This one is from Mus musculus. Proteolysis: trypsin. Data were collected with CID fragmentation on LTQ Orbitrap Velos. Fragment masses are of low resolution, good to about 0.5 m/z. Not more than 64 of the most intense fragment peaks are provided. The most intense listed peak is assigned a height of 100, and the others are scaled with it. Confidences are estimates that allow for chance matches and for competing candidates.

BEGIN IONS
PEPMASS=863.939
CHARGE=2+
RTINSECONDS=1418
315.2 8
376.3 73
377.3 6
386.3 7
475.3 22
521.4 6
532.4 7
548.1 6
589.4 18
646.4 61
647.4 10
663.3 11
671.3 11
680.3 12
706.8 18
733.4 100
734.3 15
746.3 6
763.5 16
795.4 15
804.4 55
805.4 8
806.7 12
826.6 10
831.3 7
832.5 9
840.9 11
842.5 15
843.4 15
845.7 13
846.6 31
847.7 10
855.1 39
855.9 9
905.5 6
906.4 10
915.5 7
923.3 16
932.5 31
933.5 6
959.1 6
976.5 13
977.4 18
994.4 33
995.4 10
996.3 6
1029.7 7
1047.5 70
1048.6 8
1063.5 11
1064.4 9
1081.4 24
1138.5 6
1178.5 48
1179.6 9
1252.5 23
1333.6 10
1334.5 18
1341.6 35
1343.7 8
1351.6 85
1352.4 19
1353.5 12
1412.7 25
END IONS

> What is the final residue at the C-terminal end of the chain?
That is lysine (K).

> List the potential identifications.
NSIAYMDQASGNVK(tmt) (99%)

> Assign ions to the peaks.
{"b3": 315.2, "y1": 376.3, "y1 isotope": 377.3, "b4": 386.3, "y2": 475.3, "a5": 521.4, "y3": 589.4, "y4": 646.4, "y4 isotope": 647.4, "b6-NH3": 663.3, "y10^2+": 671.3, "b6": 680.3, "y11^2+": 706.8, "y5": 733.4, "y5 isotope": 734.3, "y12^2+": 763.5, "b7": 795.4, "y6": 804.4, "y6 isotope": 805.4, "parent-H2O^2+": 855.1, "b8-NH3": 906.4, "y7-NH3": 915.5, "b8": 923.3, "y7": 932.5, "y7 isotope": 933.5, "b9-H2O": 976.5, "b9-NH3": 977.4, "b9": 994.4, "b9 isotope": 995.4, "y8": 1047.5, "y8 isotope": 1048.6, "b10-H2O": 1063.5, "b10": 1081.4, "b11": 1138.5, "y9": 1178.5, "y9 isotope": 1179.6, "b12": 1252.5, "b13-H2O": 1333.6, "b13-NH3": 1334.5, "y10": 1341.6, "b13": 1351.6, "b13 isotope": 1352.4, "y11": 1412.7}